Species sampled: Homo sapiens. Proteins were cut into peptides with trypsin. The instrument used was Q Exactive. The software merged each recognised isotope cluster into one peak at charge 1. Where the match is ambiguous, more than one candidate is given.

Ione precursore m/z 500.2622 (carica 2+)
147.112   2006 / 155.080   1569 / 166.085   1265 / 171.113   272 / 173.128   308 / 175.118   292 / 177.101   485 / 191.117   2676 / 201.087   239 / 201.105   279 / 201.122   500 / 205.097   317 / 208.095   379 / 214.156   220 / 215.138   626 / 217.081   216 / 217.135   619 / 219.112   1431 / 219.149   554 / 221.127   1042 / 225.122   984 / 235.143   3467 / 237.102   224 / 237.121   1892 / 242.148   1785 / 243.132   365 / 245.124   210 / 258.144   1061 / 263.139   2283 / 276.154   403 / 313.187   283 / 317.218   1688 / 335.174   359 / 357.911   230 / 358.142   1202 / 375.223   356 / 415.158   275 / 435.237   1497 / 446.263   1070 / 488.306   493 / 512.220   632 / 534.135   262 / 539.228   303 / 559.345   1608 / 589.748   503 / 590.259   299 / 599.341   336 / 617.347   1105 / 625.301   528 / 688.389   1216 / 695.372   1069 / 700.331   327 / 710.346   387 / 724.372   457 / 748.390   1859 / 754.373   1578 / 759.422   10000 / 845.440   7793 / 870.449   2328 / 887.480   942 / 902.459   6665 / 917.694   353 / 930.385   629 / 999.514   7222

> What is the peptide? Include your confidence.
PGPMELVEK
Estimated confidence: confident

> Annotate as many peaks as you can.
- 147.112: y1
- 155.080: b2
- 258.144: y2-H2O
- 276.154: y2
- 358.142: internal PME
- 375.223: y3
- 488.306: y4
- 512.220: b5
- 599.341: y5-H2O
- 617.347: y5
- 625.301: b6
- 724.372: b7
- 748.390: y6
- 845.440: y7
- 902.459: y8
- 999.514: precursor